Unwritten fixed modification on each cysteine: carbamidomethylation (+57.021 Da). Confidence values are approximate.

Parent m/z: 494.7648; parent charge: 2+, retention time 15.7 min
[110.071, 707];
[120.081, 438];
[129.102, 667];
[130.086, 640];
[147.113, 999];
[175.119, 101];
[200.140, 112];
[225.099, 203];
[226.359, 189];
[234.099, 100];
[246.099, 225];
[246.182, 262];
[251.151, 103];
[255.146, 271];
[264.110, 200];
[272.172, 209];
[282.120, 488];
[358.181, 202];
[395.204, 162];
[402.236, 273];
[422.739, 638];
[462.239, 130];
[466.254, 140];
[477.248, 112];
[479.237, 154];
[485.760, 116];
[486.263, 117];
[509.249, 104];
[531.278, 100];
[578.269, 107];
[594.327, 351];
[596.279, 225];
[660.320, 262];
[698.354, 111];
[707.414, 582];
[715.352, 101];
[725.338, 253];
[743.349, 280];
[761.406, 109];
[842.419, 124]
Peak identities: 147.113 (y1), 246.182 (y2), 594.327 (y5), 707.414 (y6), 422.739 (y7^2+), 466.254 (y8^2+), 282.120 (b3), 395.204 (b4), 509.249 (b5), 596.279 (b6), 743.349 (b7), 842.419 (b8), 129.102 (y1-18), 130.086 (y1-17), 264.110 (b3-18), 578.269 (b6-18), 725.338 (b7-18), 715.352 (a7), 485.760 (p-18^2+), 225.099 (int. SH), 251.151 (int. HL), 462.239 (int. LNSF), 110.071 (imm H), 120.081 (imm F), 486.263 (p-18^2+ iso1)
Sequences that fit:
#1 GSHLNSFVK 0.99
Precursor mass error: +1.3 ppm | Intensity explained: 76% | Backbone bonds with an ion: 8 of 8 | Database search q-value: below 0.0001

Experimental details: Species sampled: Homo sapiens. Conditions of this sample: strain: MCF7; material: cells; extract: pan-14-3-3 immunoprecipitation. The protease here was trypsin. The instrument was Orbitrap Exploris 480, and the fragmentation method was HCD.